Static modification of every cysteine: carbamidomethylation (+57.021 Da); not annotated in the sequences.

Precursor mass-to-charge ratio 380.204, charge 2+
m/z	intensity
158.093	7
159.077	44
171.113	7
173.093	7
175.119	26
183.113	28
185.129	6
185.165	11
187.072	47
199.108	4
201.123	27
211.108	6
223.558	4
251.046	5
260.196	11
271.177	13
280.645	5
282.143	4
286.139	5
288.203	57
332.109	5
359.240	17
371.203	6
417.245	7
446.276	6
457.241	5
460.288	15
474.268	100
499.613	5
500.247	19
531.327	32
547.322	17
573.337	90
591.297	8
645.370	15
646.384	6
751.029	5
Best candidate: GEVGEIR - strong, 95%
Formula: C31H54N10O12
Monoisotopic mass: 758.3923 Da
Explained intensity: 59%
Bonds covered: 5 of 6
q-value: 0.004
Residues the ladder does not order: G1-E2
Fragment matches: 474.268 (y4); 573.337 (y5); 288.203 (y2); 187.072 (b2); 159.077 (a2); 175.119 (y1); 271.177 (y2-NH3); 158.093 (y1-NH3); 417.245 (y3); 457.241 (y4-NH3); 286.139 (b3)

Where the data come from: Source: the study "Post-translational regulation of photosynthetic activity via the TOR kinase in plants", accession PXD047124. The sample was prepared from Nicotiana benthamiana. Recorded for this sample: material: leaf; treatment: biotin labelling; extract: streptavidin enrichment of biotinylated proteins. Proteins were cut into peptides with trypsin. MS2 spectra: HCD, acquired on Q Exactive.